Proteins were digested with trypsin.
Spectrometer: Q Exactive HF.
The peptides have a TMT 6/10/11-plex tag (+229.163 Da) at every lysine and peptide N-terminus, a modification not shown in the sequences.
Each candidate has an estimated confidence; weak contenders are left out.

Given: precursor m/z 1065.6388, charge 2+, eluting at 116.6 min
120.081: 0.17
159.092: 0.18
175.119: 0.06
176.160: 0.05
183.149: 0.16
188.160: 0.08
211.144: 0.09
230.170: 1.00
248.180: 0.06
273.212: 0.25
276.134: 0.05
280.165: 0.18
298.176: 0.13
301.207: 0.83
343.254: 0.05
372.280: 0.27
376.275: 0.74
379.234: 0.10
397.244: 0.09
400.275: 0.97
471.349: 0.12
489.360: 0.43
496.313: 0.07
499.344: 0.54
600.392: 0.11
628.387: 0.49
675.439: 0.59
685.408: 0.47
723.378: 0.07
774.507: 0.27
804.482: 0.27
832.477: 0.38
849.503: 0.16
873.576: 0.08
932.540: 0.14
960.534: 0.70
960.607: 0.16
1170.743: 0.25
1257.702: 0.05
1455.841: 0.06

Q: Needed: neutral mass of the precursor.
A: Mass (neutral) 2129.263 Da, computed as (m/z − 1.00728) × 2.

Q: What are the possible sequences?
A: AVVEGFQPISVVWLK, near certain, 99%

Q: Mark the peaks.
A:
| m/z | ion |
|---|---|
| 376.275 | y1 |
| 489.360 | y2 |
| 675.439 | y3 |
| 774.507 | y4 |
| 873.576 | y5 |
| 960.607 | y6 |
| 1170.743 | y8 |
| 301.207 | b1 |
| 400.275 | b2 |
| 499.344 | b3 |
| 628.387 | b4 |
| 685.408 | b5 |
| 832.477 | b6 |
| 960.534 | b7 |
| 1257.702 | b10 |
| 1455.841 | b12 |
| 273.212 | a1 |
| 372.280 | a2 |
| 471.349 | a3 |
| 600.392 | a4 |
| 804.482 | a6 |
| 932.540 | a7 |
| 183.149 | int(PI-CO) |
| 211.144 | int(PI) |
| 276.134 | int(FQ) |
| 280.165 | int(PIS-H2O) |
| 298.176 | int(PIS) |
| 397.244 | int(PISV) |
| 496.313 | int(PISVV) |
| 120.081 | immonium F |
| 159.092 | immonium W |
| 230.170 | intact tag |

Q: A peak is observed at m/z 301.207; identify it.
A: Assignment for m/z 301.207: b1, i.e. the first residue (A), charge 1+.

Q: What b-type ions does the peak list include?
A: b1, b2, b3, b4, b5, b6, b7, b10 and b12.

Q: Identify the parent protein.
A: Titin (TTN, A0A5F5PKC5), residues 6431 to 6445.

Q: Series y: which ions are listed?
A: y1, y2, y3, y4, y5, y6 and y8.